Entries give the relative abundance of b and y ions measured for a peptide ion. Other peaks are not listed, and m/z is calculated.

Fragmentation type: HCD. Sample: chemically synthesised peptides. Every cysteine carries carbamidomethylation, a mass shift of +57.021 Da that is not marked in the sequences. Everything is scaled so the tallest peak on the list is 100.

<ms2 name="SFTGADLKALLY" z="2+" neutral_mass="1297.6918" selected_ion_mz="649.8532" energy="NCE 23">
<mass_to_charge>182.081 235.108 295.165 336.155 393.177 408.249 464.214 479.286 502.774 532.803 559.316 579.241 606.337 607.381 692.325 720.465 820.420 835.492 891.457 906.529 963.551 1004.541 1064.599 1117.625</mass_to_charge>
<rel>82 46 61 24 4 2 9 2 29 43 45 7 3 12 10 11 4 27 18 14 41 100 48 65</rel>
<ann>"y_1" "b_2" "y_2" "b_3" "b_4" "y_3" "b_5" "y_4" "b_10 2+" "y_10 2+" "b_11 2+" "b_6" "y_11 2+" "y_5" "b_7" "y_6" "b_8" "y_7" "b_9" "y_8" "y_9" "b_10" "y_10" "b_11"</ann>
</ms2>

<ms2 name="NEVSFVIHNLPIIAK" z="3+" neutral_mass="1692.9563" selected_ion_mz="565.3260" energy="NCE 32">
<mass_to_charge>147.113 218.150 244.093 271.189 331.234 343.161 430.193 444.318 453.282 509.824 541.371 559.358 632.892 654.455 676.408 725.943 768.498 790.464 905.557 1018.641 1117.709 1153.600 1264.778</mass_to_charge>
<rel>27 46 80 2 22 21 1 4 46 34 47 32 30 16 100 50 42 7 56 27 6 1 1</rel>
<ann>"y_1" "y_2" "b_2" "y_5 2+" "y_3" "b_3" "b_4" "y_4" "y_8 2+" "y_9 2+" "y_5" "y_10 2+" "y_11 2+" "y_6" "y_12 2+" "y_13 2+" "y_7" "y_14 2+" "y_8" "y_9" "y_10" "b_10" "y_11"</ann>
</ms2>

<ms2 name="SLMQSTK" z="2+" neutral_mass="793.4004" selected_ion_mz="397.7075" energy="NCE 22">
<mass_to_charge>147.113 201.123 248.160 297.649 332.164 335.193 354.191 463.251 594.292 707.376</mass_to_charge>
<rel>2 28 1 5 1 6 5 12 100 3</rel>
<ann>"y_1" "b_2" "y_2" "y_5 2+" "b_3" "y_3" "y_6 2+" "y_4" "y_5" "y_6"</ann>
</ms2>

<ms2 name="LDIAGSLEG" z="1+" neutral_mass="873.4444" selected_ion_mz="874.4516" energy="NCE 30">
<mass_to_charge>205.082 229.118 318.166 342.202 405.198 413.239 462.219 470.261 533.257 557.293 646.341 670.377 799.420</mass_to_charge>
<rel>24 53 16 100 4 31 8 21 16 67 6 15 6</rel>
<ann>"y_2" "b_2" "y_3" "b_3" "y_4" "b_4" "y_5" "b_5" "y_6" "b_6" "y_7" "b_7" "b_8"</ann>
</ms2>

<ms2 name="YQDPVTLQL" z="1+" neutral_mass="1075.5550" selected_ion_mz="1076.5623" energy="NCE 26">
<mass_to_charge>260.160 292.129 373.245 407.156 474.292 504.209 603.277 670.413 704.325 785.440 817.409 945.468</mass_to_charge>
<rel>8 9 2 22 6 6 34 56 30 14 100 48</rel>
<ann>"y_2" "b_2" "y_3" "b_3" "y_4" "b_4" "b_5" "y_6" "b_6" "y_7" "b_7" "b_8"</ann>
</ms2>

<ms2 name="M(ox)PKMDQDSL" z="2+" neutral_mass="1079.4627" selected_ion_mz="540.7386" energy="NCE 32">
<mass_to_charge>132.102 219.134 245.095 373.190 374.162 431.675 475.191 504.231 619.258 747.316 862.343 949.375</mass_to_charge>
<rel>100 72 8 10 14 40 12 10 32 25 50 18</rel>
<ann>"y_1" "y_2" "b_2" "b_3" "b_6 2+" "b_7 2+" "b_8 2+" "b_4" "b_5" "b_6" "b_7" "b_8"</ann>
</ms2>

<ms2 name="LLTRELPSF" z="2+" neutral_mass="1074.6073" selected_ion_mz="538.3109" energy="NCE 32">
<mass_to_charge>166.086 227.175 253.118 307.187 350.171 363.729 412.255 484.324 613.367 726.451 748.399 849.446 910.536 962.531</mass_to_charge>
<rel>46 8 13 2 40 2 5 5 31 100 4 51 34 12</rel>
<ann>"y_1" "b_2" "y_2" "b_5 2+" "y_3" "b_6 2+" "b_7 2+" "b_4" "b_5" "b_6" "y_6" "y_7" "b_8" "y_8"</ann>
</ms2>

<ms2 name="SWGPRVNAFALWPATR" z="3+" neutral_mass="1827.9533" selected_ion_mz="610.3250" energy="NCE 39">
<mass_to_charge>175.119 222.632 274.119 276.167 347.204 434.725 444.257 630.336 693.359 701.391 743.420 749.917 778.428 797.405 814.457 868.442 961.525 1015.511 1032.562 1086.548 1146.605 1199.632 1245.674</mass_to_charge>
<rel>32 9 10 6 9 3 100 34 3 2 18 2 23 7 17 22 3 10 3 21 2 11 2</rel>
<ann>"y_1" "y_4 2+" "b_2" "y_2" "y_3" "b_8 2+" "y_4" "y_5" "b_12 2+" "y_12 2+" "y_6" "y_13 2+" "y_14 2+" "b_7" "y_7" "b_8" "y_8" "b_9" "y_9" "b_10" "y_10" "b_11" "y_11"</ann>
</ms2>

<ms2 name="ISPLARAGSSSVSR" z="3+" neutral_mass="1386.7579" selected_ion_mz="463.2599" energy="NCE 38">
<mass_to_charge>175.119 201.123 262.151 298.176 361.219 448.251 453.741 489.260 535.283 545.802 594.328 622.315 637.844 679.337 750.374</mass_to_charge>
<rel>17 12 5 1 4 6 3 59 5 100 90 3 34 10 18</rel>
<ann>"y_1" "b_2" "y_2" "b_3" "y_3" "y_4" "y_9 2+" "y_10 2+" "y_5" "y_11 2+" "y_12 2+" "y_6" "y_13 2+" "y_7" "y_8"</ann>
</ms2>